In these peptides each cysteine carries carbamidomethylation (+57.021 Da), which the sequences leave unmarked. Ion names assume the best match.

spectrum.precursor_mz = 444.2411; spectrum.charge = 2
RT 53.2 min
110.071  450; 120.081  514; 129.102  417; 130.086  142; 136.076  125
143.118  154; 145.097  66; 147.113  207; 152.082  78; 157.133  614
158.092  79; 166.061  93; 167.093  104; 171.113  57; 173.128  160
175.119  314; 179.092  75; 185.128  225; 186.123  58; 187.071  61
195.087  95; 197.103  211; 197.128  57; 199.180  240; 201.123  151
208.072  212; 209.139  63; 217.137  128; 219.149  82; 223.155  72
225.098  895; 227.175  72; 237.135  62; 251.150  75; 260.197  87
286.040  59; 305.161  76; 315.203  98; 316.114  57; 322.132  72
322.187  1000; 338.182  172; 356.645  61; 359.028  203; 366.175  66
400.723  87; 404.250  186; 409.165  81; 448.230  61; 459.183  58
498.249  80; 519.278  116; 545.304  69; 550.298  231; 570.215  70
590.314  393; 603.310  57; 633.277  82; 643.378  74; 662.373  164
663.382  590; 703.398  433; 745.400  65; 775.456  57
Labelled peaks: 175.12 = y1 +R | 322.19 = y2 +F | 550.30 = y4 +ID | 663.38 = y5 +L | 400.72 = y6^2+ +H | 225.10 = b2 +SH | 338.18 = b3 +L | 158.09 = y1-17 | 305.16 = y2-17 | 197.10 = a2 | 199.18 = internal-LI-28 | 223.16 = internal-HL-28 | 227.18 = internal-LI | 251.15 = internal-HL | 110.07 = imm H | 120.08 = imm F
Peptide call: SHLIDFR - 98%
PTMs: none | Molecular formula: C40H62N12O11 | Monoisotopic mass: 886.4661 Da | Precursor mass error: +1.7 ppm | Share of listed intensity explained: 45% | Cleavages seen: 5 of 6 | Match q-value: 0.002 | Observed mass: 886.468 Da

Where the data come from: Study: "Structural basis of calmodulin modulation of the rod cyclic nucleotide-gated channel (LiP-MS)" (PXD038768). Species sampled: Bos taurus. Recorded for this sample: material: rod outer segment membranes. Digestion enzyme: trypsin. Instrument used: Orbitrap Exploris 480. Fragmentation used: HCD.